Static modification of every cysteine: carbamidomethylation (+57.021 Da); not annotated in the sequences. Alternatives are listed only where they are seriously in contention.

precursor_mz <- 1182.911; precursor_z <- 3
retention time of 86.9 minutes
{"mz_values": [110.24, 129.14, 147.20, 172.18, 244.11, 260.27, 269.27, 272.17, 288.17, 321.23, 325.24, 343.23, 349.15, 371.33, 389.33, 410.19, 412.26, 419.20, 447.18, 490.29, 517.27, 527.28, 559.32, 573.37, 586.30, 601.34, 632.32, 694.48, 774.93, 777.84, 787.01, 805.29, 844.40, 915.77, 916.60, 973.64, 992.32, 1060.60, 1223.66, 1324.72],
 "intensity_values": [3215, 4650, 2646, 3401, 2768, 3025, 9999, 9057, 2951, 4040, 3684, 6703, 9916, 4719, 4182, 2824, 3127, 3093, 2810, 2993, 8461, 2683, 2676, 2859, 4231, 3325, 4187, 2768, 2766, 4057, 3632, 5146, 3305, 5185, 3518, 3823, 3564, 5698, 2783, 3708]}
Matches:
  VDGVFTADPAKDPSATMYDQLTYSEVLDKELK | 0.90
Mods: none
Elemental formula: C157H244N36O55S
Calculated mass: 3545.7123 Da
Matched intensity: 49%
Bonds covered: 13 of 31
Measured neutral mass: 3545.711 Da
Residues the ladder does not order: V1-G3, F5-D8, P9-T16, M17-L21, T22-Y23, V26-L27
Peak labels: 272.17 b3; 517.27 y4; 1060.60 y9; 805.29 b8; 371.33 b4; 129.14 y1-H2O; 632.32 y5; 389.33 y3; 777.84 y20+++ or b16-H2O++; 973.64 y8; 1324.72 y11; 787.01 b16++; 601.34 b6-H2O; 844.40 y7; 260.27 y2; 490.29 a5; 1223.66 y10 or y21++; 244.11 a3; 147.20 y1

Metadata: Sample origin: Salmonella phage SPN3US. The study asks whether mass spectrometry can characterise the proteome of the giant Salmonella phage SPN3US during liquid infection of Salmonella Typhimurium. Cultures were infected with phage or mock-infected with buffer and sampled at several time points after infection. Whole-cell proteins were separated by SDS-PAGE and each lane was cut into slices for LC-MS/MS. Sample details: material: cells; medium: M9CA medium with glucose. Protein digestion was performed with trypsin. Data acquired on Orbitrap Fusion Lumos. The fragment scans are low resolution (about ±0.5 m/z).